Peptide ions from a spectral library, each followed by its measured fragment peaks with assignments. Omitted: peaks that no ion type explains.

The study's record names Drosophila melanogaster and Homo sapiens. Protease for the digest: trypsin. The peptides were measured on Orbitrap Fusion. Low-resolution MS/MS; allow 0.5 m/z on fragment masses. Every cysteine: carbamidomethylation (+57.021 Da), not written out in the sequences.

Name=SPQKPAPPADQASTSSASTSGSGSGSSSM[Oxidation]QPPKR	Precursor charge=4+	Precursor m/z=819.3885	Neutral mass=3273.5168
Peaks
402.12 / 19 (b8++); 437.76 / 22 (b9++); 495.28 / 21 (b10++); 497.12 / 33 (y4+); 559.27 / 52 (b11++); 594.96 / 54 (b12++)
609.28 / 44 (b6+); 617.78 / 16 (y12++); 638.18 / 18 (b13++); 689.71 / 46 (y14++); 733.23 / 38 (y15++); 815.03 / 40 (precursor-H2O++++)
827.44 / 100 (y17++); 862.66 / 19 (y18++); 874.27 / 46 (b9+); 906.20 / 48 (y19++); 946.31 / 24 (y8+); 949.94 / 87 (y20++)
968.50 / 20 (b21-H2O++); 989.35 / 15 (b10+); 1000.70 / 50 (y21++); 1044.12 / 80 (y22++); 1079.50 / 40 (y23++)
END
Estimated confidence: 99%